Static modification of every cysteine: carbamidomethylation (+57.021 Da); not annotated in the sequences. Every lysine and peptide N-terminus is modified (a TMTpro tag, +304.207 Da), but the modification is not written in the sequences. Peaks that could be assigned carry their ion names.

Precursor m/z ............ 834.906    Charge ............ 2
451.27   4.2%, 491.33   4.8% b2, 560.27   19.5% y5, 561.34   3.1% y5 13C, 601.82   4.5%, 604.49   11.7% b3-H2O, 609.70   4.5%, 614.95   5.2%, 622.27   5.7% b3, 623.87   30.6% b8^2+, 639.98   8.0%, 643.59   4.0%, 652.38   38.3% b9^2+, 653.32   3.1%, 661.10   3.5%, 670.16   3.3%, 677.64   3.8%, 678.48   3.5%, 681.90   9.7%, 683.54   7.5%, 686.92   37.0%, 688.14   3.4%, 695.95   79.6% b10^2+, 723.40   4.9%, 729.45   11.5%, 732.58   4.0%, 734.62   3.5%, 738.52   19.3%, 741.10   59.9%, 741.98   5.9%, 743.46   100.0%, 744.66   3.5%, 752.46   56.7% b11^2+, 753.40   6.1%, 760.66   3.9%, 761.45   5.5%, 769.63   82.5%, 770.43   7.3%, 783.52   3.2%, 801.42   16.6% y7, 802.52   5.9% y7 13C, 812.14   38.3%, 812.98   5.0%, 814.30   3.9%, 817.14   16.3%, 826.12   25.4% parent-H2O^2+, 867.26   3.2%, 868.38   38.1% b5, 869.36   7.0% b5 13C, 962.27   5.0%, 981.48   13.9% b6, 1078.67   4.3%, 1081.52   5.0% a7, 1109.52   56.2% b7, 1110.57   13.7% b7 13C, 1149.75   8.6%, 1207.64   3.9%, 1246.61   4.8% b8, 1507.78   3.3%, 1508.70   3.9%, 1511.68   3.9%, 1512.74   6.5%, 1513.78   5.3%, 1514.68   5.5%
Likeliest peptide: GEMMDLQHGSLF (very strong)
Modified residues: only the fixed ones
Elemental formula: C66[13C]7H114N16[15N]2O22S2
Explained intensity: 45%
Backbone bonds with an ion: 9 of 11
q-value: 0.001
Termini: one end was not made by the enzyme
Order taken from the database: G1-E2, M4-D5

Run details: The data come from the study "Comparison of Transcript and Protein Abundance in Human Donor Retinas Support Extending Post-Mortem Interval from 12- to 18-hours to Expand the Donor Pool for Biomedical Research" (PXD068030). Taxonomy: Homo sapiens. Experimental condition: material: retina (macular punch inferior to fovea); mixed in multiplex: post-mortem interval 12 h and 18 h, 7 donors; fraction: high pH fraction 23% acetonitrile. Enzyme used for proteolysis: trypsin. Instrument used: Orbitrap Eclipse. Fragmentation used: CID. Fragments were measured at unit resolution, so match them within 0.5 m/z.